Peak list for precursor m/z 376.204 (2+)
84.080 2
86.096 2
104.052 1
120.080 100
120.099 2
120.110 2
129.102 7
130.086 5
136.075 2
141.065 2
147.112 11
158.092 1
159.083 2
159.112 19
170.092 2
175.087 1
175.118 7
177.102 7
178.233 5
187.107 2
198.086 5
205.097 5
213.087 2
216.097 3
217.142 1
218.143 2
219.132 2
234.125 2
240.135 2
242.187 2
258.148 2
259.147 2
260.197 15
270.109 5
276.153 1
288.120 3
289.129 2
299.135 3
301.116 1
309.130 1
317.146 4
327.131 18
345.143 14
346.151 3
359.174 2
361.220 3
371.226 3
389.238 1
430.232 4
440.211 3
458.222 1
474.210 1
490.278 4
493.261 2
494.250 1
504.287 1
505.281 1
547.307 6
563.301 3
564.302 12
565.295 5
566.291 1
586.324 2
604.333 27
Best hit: FGGTEIK (prob. 99%)
PTMs: none
Calculated mass: 750.3912 Da
Intensity explained: 63%
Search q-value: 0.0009
From protein: Uncharacterized protein (I4F81_006046, A0ACC3BZM7)
Stretches of unproven order: none
Ions assigned: K-NH3 immonium at 84.08; L/I immonium at 86.10; F immonium at 120.08; y1-H2O at 129.10; y1-NH3 at 130.09; y1 at 147.11; a2 at 177.10; internal GGT-H2O at 198.09; b2 at 205.10; internal GGT at 216.10; a3 at 234.13; y2-H2O at 242.19; y2 at 260.20; internal GTE-H2O at 270.11; internal GTE at 288.12; internal GGTE at 345.14; y3-H2O at 371.23; y3 at 389.24; y4 at 490.28; y5 at 547.31; y6-H2O at 586.32; y6 at 604.33

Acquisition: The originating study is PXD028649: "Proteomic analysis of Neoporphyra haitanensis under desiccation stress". The biological source of the sample is Pyropia haitanensis. Conditions of this sample: material: thalli; treatment: hydrated (control). For digestion, trypsin was used. Tandem mass spectra were obtained on Orbitrap Fusion Lumos by means of HCD fragmentation.